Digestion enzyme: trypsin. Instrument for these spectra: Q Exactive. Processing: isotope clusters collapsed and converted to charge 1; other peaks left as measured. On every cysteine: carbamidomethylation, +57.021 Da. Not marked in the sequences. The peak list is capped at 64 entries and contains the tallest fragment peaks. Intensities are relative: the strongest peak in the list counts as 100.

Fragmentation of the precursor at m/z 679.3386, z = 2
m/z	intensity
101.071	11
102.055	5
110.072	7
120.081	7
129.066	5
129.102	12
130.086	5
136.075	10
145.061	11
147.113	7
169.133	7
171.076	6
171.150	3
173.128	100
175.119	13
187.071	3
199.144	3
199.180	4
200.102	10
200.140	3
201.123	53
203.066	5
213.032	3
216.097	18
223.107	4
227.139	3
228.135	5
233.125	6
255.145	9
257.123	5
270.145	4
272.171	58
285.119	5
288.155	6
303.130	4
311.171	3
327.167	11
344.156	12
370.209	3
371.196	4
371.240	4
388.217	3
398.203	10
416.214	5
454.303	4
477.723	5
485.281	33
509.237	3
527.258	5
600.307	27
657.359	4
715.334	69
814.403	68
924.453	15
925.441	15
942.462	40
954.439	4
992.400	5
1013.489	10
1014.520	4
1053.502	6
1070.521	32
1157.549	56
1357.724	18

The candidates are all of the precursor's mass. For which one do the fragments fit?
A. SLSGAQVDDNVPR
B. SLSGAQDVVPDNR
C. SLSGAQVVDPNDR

The answer is A. Series b and y, matched ions: 14 for A, 10 for B and 10 for C.

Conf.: 99%
Ions assigned: a_2+ 173.13; y_6+ 715.33; y_7+ 814.40; y_2+ 272.17; y_11+ 1157.55; b_2+ 201.12; y_8+ 942.46; y_4+ 485.28; y_10+ 1070.52; y_5+ 600.31; internal-SGA 216.10; y_8-NH3+ 925.44; y_8-H2O+ 924.45; y_1+ 175.12; internal-SGAQ 344.16; internal-SG 145.06; Q immonium 101.07; b_4-H2O+ 327.17; internal-AQ 200.10; b_5-H2O+ 398.20; y_9+ 1013.49; y_2-NH3+ 255.15; y_10-NH3+ 1053.50; b_3+ 288.16; internal-GA 129.07; internal-QV 228.14; internal-GAQ 257.12; b_5+ 416.21; b_3-H2O+ 270.15; y_3+ 371.24; a_5+ 388.22; internal-NVP 311.17; internal-QV-CO 200.14